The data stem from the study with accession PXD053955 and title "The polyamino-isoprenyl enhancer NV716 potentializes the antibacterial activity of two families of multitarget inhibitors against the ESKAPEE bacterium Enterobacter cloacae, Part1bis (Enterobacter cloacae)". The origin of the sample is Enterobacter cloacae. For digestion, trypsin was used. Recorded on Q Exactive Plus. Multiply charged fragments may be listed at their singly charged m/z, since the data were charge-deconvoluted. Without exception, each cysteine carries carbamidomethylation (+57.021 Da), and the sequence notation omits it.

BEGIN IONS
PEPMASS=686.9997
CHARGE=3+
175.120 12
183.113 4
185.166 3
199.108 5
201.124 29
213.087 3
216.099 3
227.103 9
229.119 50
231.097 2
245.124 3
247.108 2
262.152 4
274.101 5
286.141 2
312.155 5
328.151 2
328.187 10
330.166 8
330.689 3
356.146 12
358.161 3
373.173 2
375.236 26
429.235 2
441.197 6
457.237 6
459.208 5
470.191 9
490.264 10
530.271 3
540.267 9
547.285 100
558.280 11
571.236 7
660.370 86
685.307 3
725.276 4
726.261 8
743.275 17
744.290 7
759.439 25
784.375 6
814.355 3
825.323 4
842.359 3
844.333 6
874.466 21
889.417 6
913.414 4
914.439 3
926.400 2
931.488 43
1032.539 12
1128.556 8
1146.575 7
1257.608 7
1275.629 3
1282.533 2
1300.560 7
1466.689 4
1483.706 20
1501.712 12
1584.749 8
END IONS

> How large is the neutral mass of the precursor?
2057.977 Da; that is (m/z − 1.00728) times 3.

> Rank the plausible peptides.
* VEVETPEENTGDVIGDLSR 0.99

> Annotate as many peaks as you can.
175.120 (y1); 199.108 (internal-TP); 201.124 (a2); 213.087 (internal-ET-H2O); 216.099 (internal-NT); 227.103 (internal-PE); 229.119 (b2); 231.097 (internal-ET); 245.124 (y2-NH3); 262.152 (y2); 286.141 (internal-IGD); 312.155 (internal-VET-H2O); 328.151 (internal-ETP); 328.187 (b3); 330.166 (internal-VET); 330.689 (y6^2); 356.146 (internal-PEE); 358.161 (internal-EVE); 373.173 (internal-TGDV); 375.236 (y3); 459.208 (internal-EVET); 470.191 (internal-PEEN); 490.264 (y4); 540.267 (b5-H2O); 547.285 (y5); 558.280 (b5); 571.236 (internal-PEENT); 660.370 (y6); 759.439 (y7); 784.375 (b7); 874.466 (y8); 913.414 (b8); 931.488 (y9); 1032.539 (y10); 1146.575 (y11); 1257.608 (y12-H2O); 1275.629 (y12); 1300.560 (b12); 1483.706 (y14-H2O); 1501.712 (y14); 1584.749 (y15-H2O)

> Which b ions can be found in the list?
b2, b3, b5, b7, b8 and b12.

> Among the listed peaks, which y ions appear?
y1, y2, y3, y4, y5, y6, y7, y8, y9, y10, y11, y12 and y14.

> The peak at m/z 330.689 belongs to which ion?
The ion y6^2 gives the peak at m/z 330.689; it corresponds to the last 6 residues (IGDLSR), charge 2+.